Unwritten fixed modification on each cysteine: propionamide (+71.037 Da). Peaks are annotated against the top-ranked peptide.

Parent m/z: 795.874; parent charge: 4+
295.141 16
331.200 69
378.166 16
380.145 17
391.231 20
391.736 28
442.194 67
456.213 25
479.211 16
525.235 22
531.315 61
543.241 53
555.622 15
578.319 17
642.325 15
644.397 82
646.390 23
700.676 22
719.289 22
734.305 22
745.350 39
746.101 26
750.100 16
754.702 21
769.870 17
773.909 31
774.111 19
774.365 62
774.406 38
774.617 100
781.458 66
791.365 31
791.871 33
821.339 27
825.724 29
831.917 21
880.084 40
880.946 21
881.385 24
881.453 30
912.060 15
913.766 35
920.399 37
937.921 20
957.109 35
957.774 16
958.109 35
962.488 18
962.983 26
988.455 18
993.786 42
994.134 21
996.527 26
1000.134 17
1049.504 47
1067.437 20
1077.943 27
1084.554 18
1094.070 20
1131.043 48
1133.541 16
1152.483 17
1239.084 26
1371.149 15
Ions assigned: {"y3 +PSK": 331.20, "y5 +TV": 531.32, "y6 +L": 644.40, "y7 +H": 781.46, "y7²⁺": 391.23, "y14²⁺": 773.91, "y16²⁺ +VD": 880.95, "y17²⁺ +Y": 962.49, "y18²⁺ +C": 1049.50, "y19²⁺ +Y": 1131.04, "y21³⁺ +DV": 825.72, "y22³⁺ +Y": 880.08, "y23³⁺ +T": 913.77, "y26⁴⁺ +PQE": 774.11, "b4": 442.19, "b5 +T": 543.24, "b7 +YD": 821.34, "b8 +V": 920.40, "b3-H2O": 295.14, "b5-H2O": 525.24, "precursor-H2O⁴⁺": 791.37, "internal-YDV": 378.17, "internal-TYD": 380.15, "internal-PQET": 456.21, "internal-TYDV": 479.21, "internal-PQETYD": 734.31, "y26⁴⁺ isotope": 774.37, "y14²⁺ isotope": 774.41, "y26⁴⁺ 2nd isotope": 774.62, "y16²⁺ isotope": 881.45, "y17²⁺ isotope": 962.98}
Proposed sequence: SPQETYDVYCYVDHLD[Dehydrated]GDVFHLTVPSK (prob. 40%) / SPQETYDVYCYVDHLDGD[Dehydrated]VFHLTVPSK (prob. 40%) / SPQETYDVYCYVD[Dehydrated]HLDGDVFHLTVPSK (prob. 10%)
These differ only in where the modification sits.
Species: Homo sapiens
Observed mass: 3179.467 Da

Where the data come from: The sample was prepared from Homo sapiens. The protein sample was treated with trypsin for digestion. Spectra were acquired on timsTOF Pro.